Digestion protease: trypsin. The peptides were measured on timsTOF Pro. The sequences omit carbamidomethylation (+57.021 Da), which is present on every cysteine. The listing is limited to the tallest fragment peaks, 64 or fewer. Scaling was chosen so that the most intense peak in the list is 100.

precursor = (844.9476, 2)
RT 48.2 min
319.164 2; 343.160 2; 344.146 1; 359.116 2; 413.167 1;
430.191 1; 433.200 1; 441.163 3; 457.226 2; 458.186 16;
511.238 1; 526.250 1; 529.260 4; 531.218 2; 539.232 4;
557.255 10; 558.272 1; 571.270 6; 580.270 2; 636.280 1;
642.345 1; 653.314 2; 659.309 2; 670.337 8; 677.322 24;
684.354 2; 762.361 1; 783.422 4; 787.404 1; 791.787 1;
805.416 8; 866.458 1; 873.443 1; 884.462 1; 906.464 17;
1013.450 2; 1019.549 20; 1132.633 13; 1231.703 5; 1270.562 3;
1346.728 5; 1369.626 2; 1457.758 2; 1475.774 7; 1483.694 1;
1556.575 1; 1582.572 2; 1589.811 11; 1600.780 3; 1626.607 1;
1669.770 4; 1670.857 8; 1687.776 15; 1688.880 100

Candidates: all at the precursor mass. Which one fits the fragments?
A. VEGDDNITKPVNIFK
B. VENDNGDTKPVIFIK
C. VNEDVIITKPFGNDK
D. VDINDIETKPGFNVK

Answer: C
Matched b and y fragment ions: 1 for A, 5 for B, 17 for C and 5 for D.

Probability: 0.99
Fragment matches:
| m/z | ion |
|---|---|
| 1688.880 | precursor |
| 677.322 | y6 |
| 1019.549 | y9 |
| 906.464 | y8 |
| 458.186 | b4 |
| 1132.633 | y10 |
| 1589.811 | y14 |
| 557.255 | b5 |
| 670.337 | b6 |
| 805.416 | y7 |
| 1475.774 | y13 |
| 1346.728 | y12 |
| 1231.703 | y11 |
| 529.260 | a5 |
| 783.422 | b7 |
| 441.163 | b4-NH3 |
| 653.314 | b6-NH3 |
| 659.309 | y6-H2O |
| 359.116 | int. NED |
| 580.270 | y5 |
| 343.160 | b3 |
| 531.218 | int. PFGND |
| 1457.758 | y13-H2O |
| 457.226 | int. EDVI |
| 787.404 | y7-H2O |
| 430.191 | a4 |
| 884.462 | b8 |
| 642.345 | a6 |
| 344.146 | int. EDV |
| 433.200 | y4 |
| 866.458 | b8-H2O |